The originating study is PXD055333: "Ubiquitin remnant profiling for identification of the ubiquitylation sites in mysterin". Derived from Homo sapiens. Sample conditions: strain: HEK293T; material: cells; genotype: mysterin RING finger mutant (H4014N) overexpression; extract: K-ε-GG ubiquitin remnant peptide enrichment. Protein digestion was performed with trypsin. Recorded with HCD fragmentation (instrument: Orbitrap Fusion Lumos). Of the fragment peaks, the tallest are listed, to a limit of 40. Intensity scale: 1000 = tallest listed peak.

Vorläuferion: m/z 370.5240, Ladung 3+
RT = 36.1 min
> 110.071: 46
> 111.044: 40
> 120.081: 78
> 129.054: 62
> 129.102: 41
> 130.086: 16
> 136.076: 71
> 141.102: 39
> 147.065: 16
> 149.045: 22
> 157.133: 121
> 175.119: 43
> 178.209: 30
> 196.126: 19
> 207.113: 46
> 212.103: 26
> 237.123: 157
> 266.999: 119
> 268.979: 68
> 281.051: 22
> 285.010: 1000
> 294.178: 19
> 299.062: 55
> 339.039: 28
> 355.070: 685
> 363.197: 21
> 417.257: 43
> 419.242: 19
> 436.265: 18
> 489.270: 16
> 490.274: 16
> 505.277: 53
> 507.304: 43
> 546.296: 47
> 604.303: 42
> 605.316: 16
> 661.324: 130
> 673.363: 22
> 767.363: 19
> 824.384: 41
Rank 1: ALTYDEK[GG]R [fairly high]
PTMs: a diglycine remnant of ubiquitin on K7
Elemental formula: C47H76N14O17
Monoisotopic mass: 1108.5513 Da
Precursor mass error: -1.0 ppm
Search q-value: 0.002
Taxon: Homo sapiens
Observed mass: 1108.550 Da
Order taken from the database: A1-T3
Peaks accounted for:
> 110.071: 46 <unknown>
> 111.044: 40 <unknown>
> 120.081: 78 <unknown>
> 129.054: 62 <unknown>
> 129.102: 41 <unknown>
> 130.086: 16 <unknown>
> 136.076: 71 <Imm-Y>
> 141.102: 39 <unknown>
> 147.065: 16 <unknown>
> 149.045: 22 <unknown>
> 157.133: 121 <a2>
> 175.119: 43 <y1>
> 178.209: 30 <unknown>
> 196.126: 19 <unknown>
> 207.113: 46 <unknown>
> 212.103: 26 <unknown>
> 237.123: 157 <unknown>
> 266.999: 119 <unknown>
> 268.979: 68 <unknown>
> 281.051: 22 <unknown>
> 285.010: 1000 <unknown>
> 294.178: 19 <unknown>
> 299.062: 55 <unknown>
> 339.039: 28 <unknown>
> 355.070: 685 <unknown>
> 363.197: 21 <unknown>
> 417.257: 43 <y2>
> 419.242: 19 <unknown>
> 436.265: 18 <unknown>
> 489.270: 16 <unknown>
> 490.274: 16 <unknown>
> 505.277: 53 <unknown>
> 507.304: 43 <unknown>
> 546.296: 47 <y3>
> 604.303: 42 <unknown>
> 605.316: 16 <unknown>
> 661.324: 130 <y4>
> 673.363: 22 <unknown>
> 767.363: 19 <unknown>
> 824.384: 41 <y5>